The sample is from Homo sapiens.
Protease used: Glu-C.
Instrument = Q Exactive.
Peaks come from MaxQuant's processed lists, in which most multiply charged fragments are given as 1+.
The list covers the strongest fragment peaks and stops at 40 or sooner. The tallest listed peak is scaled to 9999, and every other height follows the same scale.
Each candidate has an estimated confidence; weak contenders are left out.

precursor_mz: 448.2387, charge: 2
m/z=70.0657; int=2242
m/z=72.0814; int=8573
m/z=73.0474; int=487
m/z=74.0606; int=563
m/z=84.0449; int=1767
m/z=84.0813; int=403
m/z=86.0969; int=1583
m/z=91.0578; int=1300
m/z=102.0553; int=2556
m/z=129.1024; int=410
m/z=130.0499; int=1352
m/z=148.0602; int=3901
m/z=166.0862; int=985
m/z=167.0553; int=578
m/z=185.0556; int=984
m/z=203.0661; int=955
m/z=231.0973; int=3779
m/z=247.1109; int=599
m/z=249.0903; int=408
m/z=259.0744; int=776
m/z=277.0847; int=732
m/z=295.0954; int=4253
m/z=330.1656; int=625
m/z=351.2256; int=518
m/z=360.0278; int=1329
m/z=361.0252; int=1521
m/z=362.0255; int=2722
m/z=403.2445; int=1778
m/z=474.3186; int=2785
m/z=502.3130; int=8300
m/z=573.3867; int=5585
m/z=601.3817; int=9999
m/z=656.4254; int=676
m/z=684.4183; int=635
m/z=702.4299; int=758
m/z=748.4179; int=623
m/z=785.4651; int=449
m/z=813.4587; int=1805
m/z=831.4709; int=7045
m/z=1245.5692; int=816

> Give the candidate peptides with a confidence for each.
RVFVVM[Oxidation]E (99%)

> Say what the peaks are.
mz,ion
148.0602,y1
295.0954,y2
403.2445,b3
502.3130,b4
601.3817,b5
748.4179,b6
130.0499,y1-H2O
231.0973,y2-CH4SO
277.0847,y2-H2O
330.1656,y3-CH4SO
684.4183,b6-CH4SO
474.3186,a4
573.3867,a5
247.1109,VM[Oxidation] internal
72.0814,imm(V)
84.0449,imm(E-H2O)
102.0553,imm(E)

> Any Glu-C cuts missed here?
No missed cleavages.